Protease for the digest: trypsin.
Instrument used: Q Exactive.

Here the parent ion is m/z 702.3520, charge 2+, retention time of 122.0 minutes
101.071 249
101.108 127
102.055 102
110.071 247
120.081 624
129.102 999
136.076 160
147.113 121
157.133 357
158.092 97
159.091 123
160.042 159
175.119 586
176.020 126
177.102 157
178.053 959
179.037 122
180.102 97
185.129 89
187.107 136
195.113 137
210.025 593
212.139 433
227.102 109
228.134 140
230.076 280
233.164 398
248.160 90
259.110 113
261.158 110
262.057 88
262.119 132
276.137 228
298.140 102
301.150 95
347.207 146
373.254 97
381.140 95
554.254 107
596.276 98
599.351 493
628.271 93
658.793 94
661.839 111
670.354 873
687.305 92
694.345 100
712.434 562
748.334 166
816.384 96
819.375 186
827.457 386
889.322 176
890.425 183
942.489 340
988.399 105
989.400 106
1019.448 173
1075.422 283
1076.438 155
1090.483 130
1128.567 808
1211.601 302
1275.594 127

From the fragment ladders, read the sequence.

The 2+ precursor at m/z 702.3520 corresponds to a neutral mass of 1402.689 Da.

y series, C-terminal residue first, counted from water plus a proton (19.018):
y1 175.119: +156.101 = R
y3 373.254: +198.135 = maybe V + V
y5 599.351: +226.097 = tentatively E + P, order unknown
y6 712.434: +113.083 = L/I
y7 827.457: +115.023 = D
y8 942.489: +115.032 = D
y9 1128.567: +186.078 = W
y10 1275.594: +147.027 = M(+15.99)
From the last y ion to the intact peptide (MH+): 128.10 = K

Putting the steps together: KM(+15.99)WDDL{226.097}{198.135}R. This is not a full sequence. Any L could be I.

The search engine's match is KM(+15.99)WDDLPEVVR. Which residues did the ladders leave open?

226.097 Da is PE, whose residues add up to 226.095.
198.135 Da is VV, whose residues add up to 198.137.
Whole peptide: calculated 1402.691 Da, measured 1402.689.

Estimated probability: 99%
Ions assigned: 670.354 p-CH4SO 2+, 1128.567 y9, 175.119 y1, 712.434 y6, 599.351 y5, 212.139 b2-CH4SO, 827.457 y7, 942.489 y8, 1211.601 y10-CH4SO, 276.137 b2, 101.108 a1, 1275.594 y10, 159.091 Imm-W, 259.110 b2-NH3, 102.055 Imm-E, 373.254 y3, 158.092 y1-NH3, 628.271 b5-CH4SO